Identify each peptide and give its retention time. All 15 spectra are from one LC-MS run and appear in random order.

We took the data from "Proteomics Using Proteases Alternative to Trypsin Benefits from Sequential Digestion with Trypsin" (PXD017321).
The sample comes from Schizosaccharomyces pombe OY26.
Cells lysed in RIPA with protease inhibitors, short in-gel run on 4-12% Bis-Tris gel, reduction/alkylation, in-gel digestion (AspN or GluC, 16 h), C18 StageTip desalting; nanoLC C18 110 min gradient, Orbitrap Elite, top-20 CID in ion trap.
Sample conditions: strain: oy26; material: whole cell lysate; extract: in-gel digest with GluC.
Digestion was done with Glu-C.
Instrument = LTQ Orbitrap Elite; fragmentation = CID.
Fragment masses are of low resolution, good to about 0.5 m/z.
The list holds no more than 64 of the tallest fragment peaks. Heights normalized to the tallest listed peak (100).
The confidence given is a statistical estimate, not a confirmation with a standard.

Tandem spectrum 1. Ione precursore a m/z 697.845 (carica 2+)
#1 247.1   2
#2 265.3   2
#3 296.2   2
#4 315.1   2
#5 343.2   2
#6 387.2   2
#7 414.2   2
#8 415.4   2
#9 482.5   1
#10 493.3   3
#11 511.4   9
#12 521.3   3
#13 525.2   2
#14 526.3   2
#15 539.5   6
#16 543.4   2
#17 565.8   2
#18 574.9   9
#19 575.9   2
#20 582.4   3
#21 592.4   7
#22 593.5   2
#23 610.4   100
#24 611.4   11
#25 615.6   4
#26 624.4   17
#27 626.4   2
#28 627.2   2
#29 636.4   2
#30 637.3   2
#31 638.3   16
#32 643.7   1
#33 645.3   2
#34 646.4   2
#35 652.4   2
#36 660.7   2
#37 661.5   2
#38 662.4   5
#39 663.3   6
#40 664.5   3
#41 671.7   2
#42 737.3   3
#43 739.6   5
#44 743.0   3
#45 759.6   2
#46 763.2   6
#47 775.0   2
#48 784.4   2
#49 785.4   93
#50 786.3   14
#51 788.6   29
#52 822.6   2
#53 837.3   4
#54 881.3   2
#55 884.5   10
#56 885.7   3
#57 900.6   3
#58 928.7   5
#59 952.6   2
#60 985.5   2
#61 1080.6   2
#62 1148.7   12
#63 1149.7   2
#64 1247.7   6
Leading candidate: KDAPVVPDYYVE 99%
Peak identities: 785.4 y6+ | 884.5 y7+ | 1080.6 y9+ | 511.4 b5+ | 610.4 b6+ | 1148.7 b10+ | 574.9 b10++ | 1247.7 b11+ | 624.4 b11++ | 493.3 b5-H2O+ | 592.4 b6-H2O+ | 582.4 a6+ | 611.4 b6+ isotope | 786.3 y6+ isotope | 885.7 y7+ isotope | 1149.7 b10+ isotope
Recorded at 80.9 min

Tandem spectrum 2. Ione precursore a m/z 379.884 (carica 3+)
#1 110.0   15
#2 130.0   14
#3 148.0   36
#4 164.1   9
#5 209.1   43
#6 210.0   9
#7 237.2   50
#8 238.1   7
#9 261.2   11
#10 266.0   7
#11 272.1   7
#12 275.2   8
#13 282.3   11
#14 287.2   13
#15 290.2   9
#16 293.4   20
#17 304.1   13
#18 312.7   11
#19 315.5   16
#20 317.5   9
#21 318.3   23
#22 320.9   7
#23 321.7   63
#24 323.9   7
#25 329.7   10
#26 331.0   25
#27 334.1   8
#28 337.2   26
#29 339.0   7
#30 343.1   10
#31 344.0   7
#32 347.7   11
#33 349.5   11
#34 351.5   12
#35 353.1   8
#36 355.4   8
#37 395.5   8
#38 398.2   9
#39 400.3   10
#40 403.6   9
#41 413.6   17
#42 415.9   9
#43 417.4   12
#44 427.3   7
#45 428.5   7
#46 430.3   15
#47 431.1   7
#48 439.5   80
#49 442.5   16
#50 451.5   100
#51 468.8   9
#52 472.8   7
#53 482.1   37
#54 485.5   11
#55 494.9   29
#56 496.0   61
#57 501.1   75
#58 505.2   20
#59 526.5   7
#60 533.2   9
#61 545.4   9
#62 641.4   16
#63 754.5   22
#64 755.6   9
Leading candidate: HVAAVRKDLE 99%
Peak identities: 148.0 y1+ | 261.2 y2+ | 415.9 y7++ | 451.5 y8++ | 501.1 y9++ | 237.2 b2+ | 439.5 b8++ | 496.0 b9++ | 290.2 b3-H2O+ | 209.1 a2+ | 331.0 y5++ or b9+++
Recorded at 34.3 min

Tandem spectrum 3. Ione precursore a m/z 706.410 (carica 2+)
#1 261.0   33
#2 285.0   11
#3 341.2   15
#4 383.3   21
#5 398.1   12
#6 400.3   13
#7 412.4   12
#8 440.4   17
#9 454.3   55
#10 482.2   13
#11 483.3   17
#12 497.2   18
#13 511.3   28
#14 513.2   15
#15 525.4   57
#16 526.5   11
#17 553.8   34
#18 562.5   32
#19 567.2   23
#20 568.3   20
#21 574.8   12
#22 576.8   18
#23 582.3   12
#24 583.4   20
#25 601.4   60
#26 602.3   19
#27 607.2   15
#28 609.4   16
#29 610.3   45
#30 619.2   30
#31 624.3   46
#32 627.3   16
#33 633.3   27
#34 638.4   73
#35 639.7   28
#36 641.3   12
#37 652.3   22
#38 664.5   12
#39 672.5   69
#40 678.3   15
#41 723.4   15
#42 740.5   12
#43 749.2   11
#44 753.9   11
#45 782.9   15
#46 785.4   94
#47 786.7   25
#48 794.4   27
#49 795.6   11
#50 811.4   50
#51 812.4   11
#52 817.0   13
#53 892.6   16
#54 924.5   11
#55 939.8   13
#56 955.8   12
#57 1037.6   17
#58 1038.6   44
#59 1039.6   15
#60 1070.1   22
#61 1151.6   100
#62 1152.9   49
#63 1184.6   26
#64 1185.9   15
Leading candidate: VQDNGILAKVLIE 99%
Peak identities: 261.0 y2+ | 601.4 y5+ | 672.5 y6+ | 785.4 y7+ | 1184.6 y11+ | 627.3 b6+ | 740.5 b7+ | 811.4 b8+ | 1038.6 b10+ | 1151.6 b11+ | 583.4 y5-H2O+ | 497.2 b5-NH3+ | 610.3 b6-NH3+ | 723.4 b7-NH3+ | 794.4 b8-NH3+ | 602.3 y5+ isotope | 812.4 b8+ isotope | 1039.6 b10+ isotope
Recorded at 101.3 min

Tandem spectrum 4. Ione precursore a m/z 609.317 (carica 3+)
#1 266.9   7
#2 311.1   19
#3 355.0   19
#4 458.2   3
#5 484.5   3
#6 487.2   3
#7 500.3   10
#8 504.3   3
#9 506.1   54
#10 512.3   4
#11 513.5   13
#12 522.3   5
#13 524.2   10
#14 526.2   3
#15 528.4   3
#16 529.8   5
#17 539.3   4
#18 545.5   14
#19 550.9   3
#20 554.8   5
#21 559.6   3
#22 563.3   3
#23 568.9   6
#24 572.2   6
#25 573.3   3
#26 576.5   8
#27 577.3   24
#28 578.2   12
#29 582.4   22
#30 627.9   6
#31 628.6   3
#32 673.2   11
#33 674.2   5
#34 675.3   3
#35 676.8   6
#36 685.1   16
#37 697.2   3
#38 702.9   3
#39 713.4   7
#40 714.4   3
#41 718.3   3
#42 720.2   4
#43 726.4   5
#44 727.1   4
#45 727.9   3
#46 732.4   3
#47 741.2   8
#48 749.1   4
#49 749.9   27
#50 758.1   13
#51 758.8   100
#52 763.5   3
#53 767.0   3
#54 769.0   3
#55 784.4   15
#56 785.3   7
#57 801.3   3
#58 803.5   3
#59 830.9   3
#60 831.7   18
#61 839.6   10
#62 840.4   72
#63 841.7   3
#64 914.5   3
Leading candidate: KGVSDLLAKIQTNM[Oxidation]YE 99%
Peak identities: 311.1 y2+ | 458.2 y3+ | 572.2 y4+ | 673.2 y5+ | 801.3 y6+ | 914.5 y7+ | 487.2 b5+ | 713.4 b7+ | 784.4 b8+ | 513.5 b10++ | 577.3 b11++ | 685.1 b13++ | 758.8 b14++ | 506.1 b14+++ | 840.4 b15++ | 582.4 b6-H2O+ | 749.9 b14-NH3++ or b14-H2O++ | 674.2 y5+ isotope | 714.4 b7+ isotope | 785.3 b8+ isotope
Recorded at 89.8 min

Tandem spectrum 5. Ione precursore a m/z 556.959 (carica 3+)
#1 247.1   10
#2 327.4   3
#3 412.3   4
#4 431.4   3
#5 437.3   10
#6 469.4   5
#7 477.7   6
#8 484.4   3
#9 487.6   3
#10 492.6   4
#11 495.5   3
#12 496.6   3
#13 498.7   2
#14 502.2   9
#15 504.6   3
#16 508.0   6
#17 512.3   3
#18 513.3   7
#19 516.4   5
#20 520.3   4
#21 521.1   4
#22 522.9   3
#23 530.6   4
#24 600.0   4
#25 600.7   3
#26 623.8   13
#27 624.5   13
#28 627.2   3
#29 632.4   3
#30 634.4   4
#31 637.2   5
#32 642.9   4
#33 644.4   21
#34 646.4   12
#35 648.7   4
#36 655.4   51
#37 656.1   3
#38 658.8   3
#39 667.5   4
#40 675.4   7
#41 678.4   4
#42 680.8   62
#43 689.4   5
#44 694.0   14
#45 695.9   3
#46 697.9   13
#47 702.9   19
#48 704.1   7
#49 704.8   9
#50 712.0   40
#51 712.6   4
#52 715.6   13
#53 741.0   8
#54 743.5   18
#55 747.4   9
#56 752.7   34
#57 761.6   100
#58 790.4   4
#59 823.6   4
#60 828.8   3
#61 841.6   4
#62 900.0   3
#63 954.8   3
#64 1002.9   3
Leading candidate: STMTVGTYLAQRLVE 99%
Peak identities: 247.1 y2+ | 516.4 y4+ | 644.4 y5+ | 715.6 y6+ | 675.4 y12++ | 741.0 y13++ | 520.3 b5+ | 678.4 b7+ | 655.4 b12++ | 712.0 b13++ | 761.6 b14++ | 502.2 b5-H2O+ | 646.4 b12-H2O++ | 702.9 b13-H2O++ | 752.7 b14-H2O++
Recorded at 99.3 min

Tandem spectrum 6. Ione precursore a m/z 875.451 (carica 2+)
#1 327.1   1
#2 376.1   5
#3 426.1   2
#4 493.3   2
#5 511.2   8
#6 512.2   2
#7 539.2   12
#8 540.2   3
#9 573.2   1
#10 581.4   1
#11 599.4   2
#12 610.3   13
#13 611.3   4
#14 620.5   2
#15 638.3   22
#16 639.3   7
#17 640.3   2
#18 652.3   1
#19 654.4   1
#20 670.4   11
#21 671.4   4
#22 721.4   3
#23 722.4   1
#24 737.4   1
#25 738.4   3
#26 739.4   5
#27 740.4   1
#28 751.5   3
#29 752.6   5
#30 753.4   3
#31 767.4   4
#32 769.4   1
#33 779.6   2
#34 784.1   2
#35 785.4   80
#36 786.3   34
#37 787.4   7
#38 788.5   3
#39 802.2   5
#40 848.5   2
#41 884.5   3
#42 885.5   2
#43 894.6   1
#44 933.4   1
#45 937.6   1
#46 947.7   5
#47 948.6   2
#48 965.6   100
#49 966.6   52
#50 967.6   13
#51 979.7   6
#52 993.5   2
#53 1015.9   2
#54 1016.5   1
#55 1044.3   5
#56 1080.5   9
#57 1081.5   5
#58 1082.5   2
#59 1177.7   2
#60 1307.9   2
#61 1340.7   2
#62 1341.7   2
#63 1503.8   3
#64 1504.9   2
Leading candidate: ILEKDAPVVPDYYVE 99%
Peak identities: 573.2 y4+ | 785.4 y6+ | 884.5 y7+ | 1080.5 y9+ | 599.4 b5+ | 670.4 b6+ | 965.6 b9+ | 1177.7 b11+ | 1340.7 b12+ | 1503.8 b13+ | 848.5 b8-H2O+ | 947.7 b9-H2O+ | 739.4 a7+ | 671.4 b6+ isotope | 786.3 y6+ isotope | 885.5 y7+ isotope | 966.6 b9+ isotope | 1081.5 y9+ isotope | 1341.7 b12+ isotope | 1504.9 b13+ isotope
Recorded at 92.1 min

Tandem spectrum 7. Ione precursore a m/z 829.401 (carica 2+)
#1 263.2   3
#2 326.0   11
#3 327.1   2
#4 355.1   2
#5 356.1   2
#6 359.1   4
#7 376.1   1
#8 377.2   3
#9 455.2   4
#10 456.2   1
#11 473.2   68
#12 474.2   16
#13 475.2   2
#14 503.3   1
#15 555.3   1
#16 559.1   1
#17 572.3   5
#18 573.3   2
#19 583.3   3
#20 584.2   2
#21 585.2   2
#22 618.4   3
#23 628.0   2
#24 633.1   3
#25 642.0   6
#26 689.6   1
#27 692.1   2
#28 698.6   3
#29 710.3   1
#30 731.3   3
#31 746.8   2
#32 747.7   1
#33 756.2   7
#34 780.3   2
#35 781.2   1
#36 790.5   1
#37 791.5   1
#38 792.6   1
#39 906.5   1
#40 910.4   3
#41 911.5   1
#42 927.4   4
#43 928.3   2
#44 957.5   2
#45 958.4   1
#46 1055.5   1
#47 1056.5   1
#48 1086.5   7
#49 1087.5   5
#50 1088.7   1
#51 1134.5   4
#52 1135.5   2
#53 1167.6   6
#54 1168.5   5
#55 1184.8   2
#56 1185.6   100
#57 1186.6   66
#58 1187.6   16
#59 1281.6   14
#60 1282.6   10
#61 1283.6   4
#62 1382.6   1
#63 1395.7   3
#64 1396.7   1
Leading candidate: FGATPEKPEEVPLDE 99%
Peak identities: 263.2 y2+ | 473.2 y4+ | 572.3 y5+ | 927.4 y8+ | 1281.6 y11+ | 377.2 b4+ | 474.2 b5+ | 731.3 b7+ | 1086.5 b10+ | 1185.6 b11+ | 1282.6 b12+ | 1395.7 b13+ | 455.2 y4-H2O+ | 475.2 b5+ isotope | 573.3 y5+ isotope | 928.3 y8+ isotope | 1087.5 b10+ isotope | 1186.6 b11+ isotope | 1283.6 b12+ isotope | 1396.7 b13+ isotope
Recorded at 77.4 min

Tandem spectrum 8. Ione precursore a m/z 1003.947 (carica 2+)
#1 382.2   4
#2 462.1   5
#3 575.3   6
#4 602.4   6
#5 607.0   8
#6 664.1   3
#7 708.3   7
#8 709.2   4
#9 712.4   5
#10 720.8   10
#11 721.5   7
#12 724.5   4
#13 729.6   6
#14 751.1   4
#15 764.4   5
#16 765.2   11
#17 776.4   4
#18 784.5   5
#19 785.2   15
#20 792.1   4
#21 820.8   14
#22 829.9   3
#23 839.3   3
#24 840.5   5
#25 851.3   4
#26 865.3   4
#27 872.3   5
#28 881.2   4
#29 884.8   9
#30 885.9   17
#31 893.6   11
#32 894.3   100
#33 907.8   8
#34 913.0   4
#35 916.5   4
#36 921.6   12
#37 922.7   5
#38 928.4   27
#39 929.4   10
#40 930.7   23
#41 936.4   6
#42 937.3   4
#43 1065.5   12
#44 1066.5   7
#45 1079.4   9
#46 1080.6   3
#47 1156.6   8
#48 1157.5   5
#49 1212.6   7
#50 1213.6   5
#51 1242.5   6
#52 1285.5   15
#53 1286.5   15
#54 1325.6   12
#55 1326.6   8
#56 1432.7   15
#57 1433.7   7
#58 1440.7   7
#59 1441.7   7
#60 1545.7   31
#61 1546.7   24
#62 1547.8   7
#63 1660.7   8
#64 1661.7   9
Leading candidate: GYPGARYYGGNEFIDQAE 99%
Peak identities: 462.1 y4+ | 575.3 y5+ | 851.3 y7+ | 1079.4 y10+ | 1242.5 y11+ | 894.3 y16++ | 602.4 b6+ | 765.2 b7+ | 928.4 b8+ | 1156.6 b11+ | 1285.5 b12+ | 1432.7 b13+ | 1545.7 b14+ | 1660.7 b15+ | 930.7 b17++ | 884.8 y16-H2O++ | 929.4 b8+ isotope | 1157.5 b11+ isotope | 1286.5 b12+ isotope | 1433.7 b13+ isotope | 1546.7 b14+ isotope | 1661.7 b15+ isotope
Recorded at 83.8 min

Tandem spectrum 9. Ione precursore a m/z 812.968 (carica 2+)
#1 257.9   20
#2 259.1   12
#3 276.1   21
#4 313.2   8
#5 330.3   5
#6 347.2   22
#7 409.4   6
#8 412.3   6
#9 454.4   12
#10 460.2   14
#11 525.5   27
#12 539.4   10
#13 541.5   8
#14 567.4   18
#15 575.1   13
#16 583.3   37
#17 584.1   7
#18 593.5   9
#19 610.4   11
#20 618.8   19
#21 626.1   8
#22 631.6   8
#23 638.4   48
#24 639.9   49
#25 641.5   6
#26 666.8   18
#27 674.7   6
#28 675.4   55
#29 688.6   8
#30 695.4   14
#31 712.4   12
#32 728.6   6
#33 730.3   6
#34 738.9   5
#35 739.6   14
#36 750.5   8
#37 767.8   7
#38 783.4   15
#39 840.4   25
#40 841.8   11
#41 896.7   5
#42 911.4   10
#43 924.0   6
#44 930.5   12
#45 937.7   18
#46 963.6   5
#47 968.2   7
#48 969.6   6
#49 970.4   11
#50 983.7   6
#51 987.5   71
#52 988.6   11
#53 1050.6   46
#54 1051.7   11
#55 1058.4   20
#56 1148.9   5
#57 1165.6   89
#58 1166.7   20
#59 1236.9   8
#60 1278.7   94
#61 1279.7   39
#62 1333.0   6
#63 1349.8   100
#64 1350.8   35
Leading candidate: GIVIALAGNKLDLAQE 99%
Peak identities: 276.1 y2+ | 347.2 y3+ | 460.2 y4+ | 930.5 y8+ | 987.5 y9+ | 1058.4 y10+ | 454.4 b5+ | 567.4 b6+ | 638.4 b7+ | 695.4 b8+ | 1050.6 b11+ | 1165.6 b12+ | 583.3 b12++ | 1278.7 b13+ | 639.9 b13++ | 1349.8 b14+ | 675.4 b14++ | 739.6 b15++ | 969.6 y9-H2O+ | 970.4 y9-NH3+ | 539.4 a6+ | 610.4 a7+ | 988.6 y9+ isotope | 1051.7 b11+ isotope | 1166.7 b12+ isotope | 1279.7 b13+ isotope | 1350.8 b14+ isotope
Recorded at 103.8 min

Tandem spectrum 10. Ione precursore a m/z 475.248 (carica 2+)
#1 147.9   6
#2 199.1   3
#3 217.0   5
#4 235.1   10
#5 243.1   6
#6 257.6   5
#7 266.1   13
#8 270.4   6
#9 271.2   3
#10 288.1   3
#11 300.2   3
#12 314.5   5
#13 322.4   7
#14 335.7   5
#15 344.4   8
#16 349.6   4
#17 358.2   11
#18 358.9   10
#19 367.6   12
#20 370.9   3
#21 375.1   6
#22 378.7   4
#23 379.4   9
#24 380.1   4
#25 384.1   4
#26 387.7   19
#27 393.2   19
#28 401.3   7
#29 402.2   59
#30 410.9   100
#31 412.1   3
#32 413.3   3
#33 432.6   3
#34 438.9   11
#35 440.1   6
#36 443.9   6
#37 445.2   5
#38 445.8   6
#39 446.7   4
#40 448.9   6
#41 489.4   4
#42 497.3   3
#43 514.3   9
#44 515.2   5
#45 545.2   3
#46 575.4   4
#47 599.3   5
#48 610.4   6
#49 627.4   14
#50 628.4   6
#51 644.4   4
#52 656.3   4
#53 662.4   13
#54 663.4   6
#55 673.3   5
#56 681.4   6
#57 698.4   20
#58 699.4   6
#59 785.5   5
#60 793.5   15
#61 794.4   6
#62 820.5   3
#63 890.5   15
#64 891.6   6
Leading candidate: RMSRIASE 99%
Peak identities: 235.1 y2+ | 575.4 y5+ | 662.4 y6+ | 793.5 y7+ | 375.1 b3+ | 266.1 b4++ | 217.0 y2-H2O+ | 401.3 y4-H2O+ | 358.2 b3-NH3+ | 514.3 b4-NH3+ | 627.4 b5-NH3+ | 698.4 b6-NH3+ | 785.5 b7-NH3+ | 628.4 b5-NH3+ isotope | 663.4 y6+ isotope | 699.4 b6-NH3+ isotope | 794.4 y7+ isotope
Recorded at 31.5 min

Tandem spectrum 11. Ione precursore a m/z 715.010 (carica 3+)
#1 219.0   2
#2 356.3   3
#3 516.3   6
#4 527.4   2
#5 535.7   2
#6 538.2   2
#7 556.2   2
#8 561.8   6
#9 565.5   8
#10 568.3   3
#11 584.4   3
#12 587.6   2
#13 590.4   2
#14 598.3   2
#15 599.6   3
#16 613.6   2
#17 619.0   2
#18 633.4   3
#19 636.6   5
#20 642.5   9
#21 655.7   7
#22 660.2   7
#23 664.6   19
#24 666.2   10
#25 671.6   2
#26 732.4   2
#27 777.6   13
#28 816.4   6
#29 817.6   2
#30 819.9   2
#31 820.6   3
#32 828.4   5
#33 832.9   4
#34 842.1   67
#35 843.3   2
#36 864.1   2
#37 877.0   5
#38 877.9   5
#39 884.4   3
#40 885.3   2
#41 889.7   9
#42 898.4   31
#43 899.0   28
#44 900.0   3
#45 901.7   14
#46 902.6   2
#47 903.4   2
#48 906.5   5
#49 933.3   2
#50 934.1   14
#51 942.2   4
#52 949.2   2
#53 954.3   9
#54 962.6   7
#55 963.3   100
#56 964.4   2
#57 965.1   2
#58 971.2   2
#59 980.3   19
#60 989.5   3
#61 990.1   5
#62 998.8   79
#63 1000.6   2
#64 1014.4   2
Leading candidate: ASKSHLFTQEPTPEEIEAE 99%
Peak identities: 816.4 y7+ | 1014.4 y9+ | 565.5 b10++ | 664.6 b12++ | 777.6 b14++ | 842.1 b15++ | 898.4 b16++ | 963.3 b17++ | 642.5 b17+++ | 998.8 b18++ | 666.2 b18+++ | 889.7 b16-H2O++ | 817.6 y7+ isotope
Recorded at 72.4 min

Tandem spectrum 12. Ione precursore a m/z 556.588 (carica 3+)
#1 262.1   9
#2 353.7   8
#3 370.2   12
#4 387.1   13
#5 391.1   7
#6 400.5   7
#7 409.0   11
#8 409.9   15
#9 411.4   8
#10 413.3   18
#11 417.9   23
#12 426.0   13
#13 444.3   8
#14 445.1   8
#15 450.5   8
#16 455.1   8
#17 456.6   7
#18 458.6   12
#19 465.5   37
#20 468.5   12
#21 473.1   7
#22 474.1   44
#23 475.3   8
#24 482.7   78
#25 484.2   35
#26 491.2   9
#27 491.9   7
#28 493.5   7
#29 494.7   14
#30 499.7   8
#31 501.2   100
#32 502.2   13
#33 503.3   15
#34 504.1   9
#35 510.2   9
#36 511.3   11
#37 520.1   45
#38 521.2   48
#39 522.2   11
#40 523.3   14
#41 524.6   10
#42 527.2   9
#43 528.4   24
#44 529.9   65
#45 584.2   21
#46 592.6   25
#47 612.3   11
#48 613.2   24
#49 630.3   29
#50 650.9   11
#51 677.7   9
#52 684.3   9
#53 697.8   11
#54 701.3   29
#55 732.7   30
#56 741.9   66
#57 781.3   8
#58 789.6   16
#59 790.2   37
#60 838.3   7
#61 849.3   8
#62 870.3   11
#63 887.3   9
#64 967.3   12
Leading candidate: NAPSNAPEGEAEPKADA 99%
Peak identities: 501.2 y5+ | 630.3 y6+ | 701.3 y7+ | 887.3 y9+ | 444.3 y9++ | 741.9 y15++ | 370.2 b4+ | 781.3 b8+ | 391.1 b8++ | 838.3 b9+ | 967.3 b10+ | 520.1 b11++ | 790.2 b16++ | 612.3 y6-H2O+ | 613.2 y6-NH3+ | 499.7 y10-H2O++ | 484.2 b5+ or b10++ | 684.3 y7-NH3+ or y14-H2O++ | 502.2 y5+ isotope
Recorded at 46.9 min

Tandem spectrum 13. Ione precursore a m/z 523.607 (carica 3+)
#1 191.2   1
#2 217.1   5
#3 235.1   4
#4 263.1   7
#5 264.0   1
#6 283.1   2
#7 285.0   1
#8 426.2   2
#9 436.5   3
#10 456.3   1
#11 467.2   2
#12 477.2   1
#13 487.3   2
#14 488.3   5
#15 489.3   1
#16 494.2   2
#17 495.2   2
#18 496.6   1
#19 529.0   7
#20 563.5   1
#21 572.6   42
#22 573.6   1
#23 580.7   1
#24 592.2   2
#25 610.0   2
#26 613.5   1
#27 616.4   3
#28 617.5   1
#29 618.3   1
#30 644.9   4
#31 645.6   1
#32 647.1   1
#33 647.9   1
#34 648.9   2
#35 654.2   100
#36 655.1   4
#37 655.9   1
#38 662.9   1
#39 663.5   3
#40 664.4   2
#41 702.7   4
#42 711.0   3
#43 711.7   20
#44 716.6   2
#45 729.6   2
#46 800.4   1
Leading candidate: FDYSGAQAIKALRE 99%
Peak identities: 488.3 y4+ | 616.4 y5+ | 529.0 y10++ | 572.6 y11++ | 654.2 y12++ | 263.1 b2+ | 644.9 y12-H2O++ | 495.2 b4-H2O+ | 235.1 a2+ | 711.7 y13++ or b13++ | 489.3 y4+ isotope | 617.5 y5+ isotope
Recorded at 78.5 min

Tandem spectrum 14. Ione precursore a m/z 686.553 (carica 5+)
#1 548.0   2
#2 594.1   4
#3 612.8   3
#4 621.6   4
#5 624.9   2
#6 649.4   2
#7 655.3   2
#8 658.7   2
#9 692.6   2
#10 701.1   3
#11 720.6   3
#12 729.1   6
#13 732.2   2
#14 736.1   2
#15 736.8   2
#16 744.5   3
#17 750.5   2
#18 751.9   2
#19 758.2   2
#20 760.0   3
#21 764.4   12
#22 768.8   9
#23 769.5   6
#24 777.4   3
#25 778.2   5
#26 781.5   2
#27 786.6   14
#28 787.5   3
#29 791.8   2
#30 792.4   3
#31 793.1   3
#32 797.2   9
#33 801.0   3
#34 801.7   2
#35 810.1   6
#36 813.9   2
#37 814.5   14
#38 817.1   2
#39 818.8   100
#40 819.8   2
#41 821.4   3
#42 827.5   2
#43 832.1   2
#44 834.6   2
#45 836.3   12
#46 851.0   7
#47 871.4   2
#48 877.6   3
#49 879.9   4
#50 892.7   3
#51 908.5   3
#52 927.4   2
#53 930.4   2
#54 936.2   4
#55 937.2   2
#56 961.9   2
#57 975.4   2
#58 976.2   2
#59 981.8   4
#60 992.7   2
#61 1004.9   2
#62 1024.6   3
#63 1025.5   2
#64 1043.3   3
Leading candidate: SASIQSLIKKC[Carbamidomethyl]KTLSIVDNTFDSDKC[Carbamidomethyl]VKNE 99%
Peak identities: 777.4 y6+ | 786.6 y13++ | 836.3 y14++ | 814.5 b15-H2O++
Recorded at 82.1 min

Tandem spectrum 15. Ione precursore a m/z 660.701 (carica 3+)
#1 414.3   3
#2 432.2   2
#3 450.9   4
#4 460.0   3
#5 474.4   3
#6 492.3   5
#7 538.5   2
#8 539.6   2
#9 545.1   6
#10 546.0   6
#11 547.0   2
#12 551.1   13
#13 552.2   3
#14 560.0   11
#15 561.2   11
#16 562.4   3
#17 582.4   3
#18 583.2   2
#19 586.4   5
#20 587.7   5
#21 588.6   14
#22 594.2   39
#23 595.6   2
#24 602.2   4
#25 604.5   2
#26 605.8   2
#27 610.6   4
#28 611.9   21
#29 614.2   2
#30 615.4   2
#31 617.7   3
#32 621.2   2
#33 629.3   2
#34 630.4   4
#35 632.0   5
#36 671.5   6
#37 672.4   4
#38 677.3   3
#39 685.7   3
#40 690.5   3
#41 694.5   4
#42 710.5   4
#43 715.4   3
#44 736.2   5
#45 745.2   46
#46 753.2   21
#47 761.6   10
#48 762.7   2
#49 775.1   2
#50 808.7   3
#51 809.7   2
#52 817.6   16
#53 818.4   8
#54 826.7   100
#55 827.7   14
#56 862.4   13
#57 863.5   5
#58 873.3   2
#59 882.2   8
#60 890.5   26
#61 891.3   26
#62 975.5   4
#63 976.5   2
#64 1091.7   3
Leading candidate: SLKYTQRKLTAEERKE 99%
Peak identities: 432.2 y3+ | 561.2 y4+ | 690.5 y5+ | 761.6 y6+ | 862.4 y7+ | 975.5 y8+ | 630.4 y10++ | 694.5 y11++ | 745.2 y12++ | 826.7 y13++ | 890.5 y14++ | 594.2 y14+++ | 492.3 b4+ | 560.0 b9++ | 611.9 b15+++ | 817.6 y13-H2O++ | 551.1 b9-H2O++ | 562.4 y4+ isotope | 762.7 y6+ isotope | 863.5 y7+ isotope | 976.5 y8+ isotope
Recorded at 36.2 min